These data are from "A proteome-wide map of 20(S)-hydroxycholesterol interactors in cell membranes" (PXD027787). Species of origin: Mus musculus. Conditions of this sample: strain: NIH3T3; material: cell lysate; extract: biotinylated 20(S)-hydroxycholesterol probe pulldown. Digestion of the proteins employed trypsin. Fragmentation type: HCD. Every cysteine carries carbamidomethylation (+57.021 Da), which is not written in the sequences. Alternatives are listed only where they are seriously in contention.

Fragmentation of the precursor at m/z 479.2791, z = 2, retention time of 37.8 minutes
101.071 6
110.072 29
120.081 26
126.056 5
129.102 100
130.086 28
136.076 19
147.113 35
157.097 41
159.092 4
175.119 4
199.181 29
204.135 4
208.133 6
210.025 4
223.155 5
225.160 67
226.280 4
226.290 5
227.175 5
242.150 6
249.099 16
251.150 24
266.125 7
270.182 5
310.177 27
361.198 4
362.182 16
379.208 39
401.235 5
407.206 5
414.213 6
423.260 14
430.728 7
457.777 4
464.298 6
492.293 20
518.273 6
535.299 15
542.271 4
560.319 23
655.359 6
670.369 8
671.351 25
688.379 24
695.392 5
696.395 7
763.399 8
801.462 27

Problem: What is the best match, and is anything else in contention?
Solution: {"[+43.0058]-LLQHLYK": "high"}

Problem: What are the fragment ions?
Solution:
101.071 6 immonium Q
110.072 29 immonium H
120.081 26 none
126.056 5 none
129.102 100 a1
130.086 28 y1-NH3
136.076 19 immonium Y
147.113 35 y1
157.097 41 b1
159.092 4 none
175.119 4 none
199.181 29 none
204.135 4 none
208.133 6 none
210.025 4 none
223.155 5 int. HL-CO
225.160 67 none
226.280 4 none
226.290 5 none
227.175 5 none
242.150 6 int. LQ
249.099 16 none
251.150 24 int. HL
266.125 7 int. QH
270.182 5 b2
310.177 27 y2
361.198 4 none
362.182 16 none
379.208 39 int. LQH
401.235 5 y6^2
407.206 5 none
414.213 6 int. HLY
423.260 14 y3
430.728 7 none
457.777 4 none
464.298 6 none
492.293 20 int. LQHL
518.273 6 b4-NH3
535.299 15 b4
542.271 4 int. QHLY
560.319 23 y4
655.359 6 none
670.369 8 none
671.351 25 y5-NH3
688.379 24 y5
695.392 5 none
696.395 7 none
763.399 8 none
801.462 27 y6

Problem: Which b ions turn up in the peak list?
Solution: b1, b2 and b4.